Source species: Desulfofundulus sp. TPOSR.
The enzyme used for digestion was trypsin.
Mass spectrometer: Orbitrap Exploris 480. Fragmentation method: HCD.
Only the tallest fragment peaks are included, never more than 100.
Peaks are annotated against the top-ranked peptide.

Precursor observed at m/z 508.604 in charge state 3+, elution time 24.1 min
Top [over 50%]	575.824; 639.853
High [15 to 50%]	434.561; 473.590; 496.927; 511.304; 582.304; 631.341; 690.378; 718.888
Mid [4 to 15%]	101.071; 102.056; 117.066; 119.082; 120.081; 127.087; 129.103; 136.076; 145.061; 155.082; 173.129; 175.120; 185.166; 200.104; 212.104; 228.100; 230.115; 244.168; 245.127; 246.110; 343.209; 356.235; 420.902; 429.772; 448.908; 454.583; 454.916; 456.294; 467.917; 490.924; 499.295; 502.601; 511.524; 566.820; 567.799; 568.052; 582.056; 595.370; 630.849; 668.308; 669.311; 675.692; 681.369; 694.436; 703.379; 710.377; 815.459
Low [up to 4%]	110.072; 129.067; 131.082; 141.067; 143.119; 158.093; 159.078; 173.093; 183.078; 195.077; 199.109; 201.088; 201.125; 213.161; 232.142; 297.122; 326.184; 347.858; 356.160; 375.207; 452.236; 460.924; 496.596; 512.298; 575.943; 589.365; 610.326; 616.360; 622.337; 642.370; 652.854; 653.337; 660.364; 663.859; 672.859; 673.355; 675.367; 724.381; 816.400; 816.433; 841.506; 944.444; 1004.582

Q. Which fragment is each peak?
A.
175.120: y1 +R
343.209: y3 +PA
456.294: y4 +I
356.235: y6^2+ +VR
429.772: y7^2+ +F
511.304: y8^2+ +Y
575.824: y9^2+ +E
639.853: y10^2+ +Q
690.378: y11^2+ +T
718.888: y12^2+ +G
145.061: b2 +SG
246.110: b3 +T
158.093: y1-NH3
326.184: y3-NH3
595.370: y5-NH3
694.436: y6-NH3
841.506: y7-NH3
566.820: y9-H2O^2+
630.849: y10-H2O^2+
631.341: y10-NH3^2+
681.369: y11-H2O^2+
710.377: y12-NH3^2+
228.100: b3-H2O
356.160: b4-H2O
582.304: b10-H2O^2+
117.066: a2
502.601: prec-H2O^3+
131.082: internal GT-CO
141.067: internal GT-H2O
159.078: internal GT
212.104: internal TQ-H2O
230.115: internal TQ
101.071: Q immonium
102.056: E immonium
120.081: F immonium
136.076: Y immonium

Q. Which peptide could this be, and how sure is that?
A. SGTQEYFVRIPAR
Probability correct: 0.99
Close rivals: none close